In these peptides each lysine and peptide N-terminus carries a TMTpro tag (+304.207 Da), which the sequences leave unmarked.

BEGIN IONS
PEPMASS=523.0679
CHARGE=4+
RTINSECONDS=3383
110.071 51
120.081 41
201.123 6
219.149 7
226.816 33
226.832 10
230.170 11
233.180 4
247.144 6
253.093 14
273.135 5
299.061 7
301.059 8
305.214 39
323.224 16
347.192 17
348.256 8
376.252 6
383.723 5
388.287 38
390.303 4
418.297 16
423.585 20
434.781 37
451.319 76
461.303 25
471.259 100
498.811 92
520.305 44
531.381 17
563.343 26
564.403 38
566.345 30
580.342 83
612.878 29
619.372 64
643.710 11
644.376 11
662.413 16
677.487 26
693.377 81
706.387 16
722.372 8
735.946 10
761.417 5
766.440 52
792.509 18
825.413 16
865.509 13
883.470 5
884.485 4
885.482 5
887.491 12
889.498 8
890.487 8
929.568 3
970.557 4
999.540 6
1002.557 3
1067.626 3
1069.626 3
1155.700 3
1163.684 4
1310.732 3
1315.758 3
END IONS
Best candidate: AGSVFVVKPGQVHR
P(correct): 0.99
Modifications: only the fixed ones
Formula: C83[13C]14H159N23[15N]4O23
Calculated mass: 2088.2453 Da
Precursor mass error: -1.4 ppm
Matched intensity: 36%
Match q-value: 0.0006
Protein match: Putative transcriptional regulator (pobR, Q6MJ67)
Fragment matches: 110.071 imm. H, 120.081 imm. F, 305.214 intact tag, 347.192 y6^2, 348.256 a1, 376.252 b1, 520.305 b3, 563.343 y7^2, 612.878 y8^2, 619.372 b4, 662.413 y9^2, 693.377 y6, 735.946 y10^2, 766.440 b5, 865.509 b6

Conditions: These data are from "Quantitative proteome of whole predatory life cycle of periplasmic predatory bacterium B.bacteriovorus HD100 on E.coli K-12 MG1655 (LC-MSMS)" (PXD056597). Sample source (organism): Bdellovibrio bacteriovorus HD100. Sample details: strain: HD100 and K-12 MG1655; material: cell pellet; genotype: wild type; medium: Ca/HEPES buffer. The proteins had been digested by trypsin. The instrument in this experiment was Orbitrap Fusion Lumos.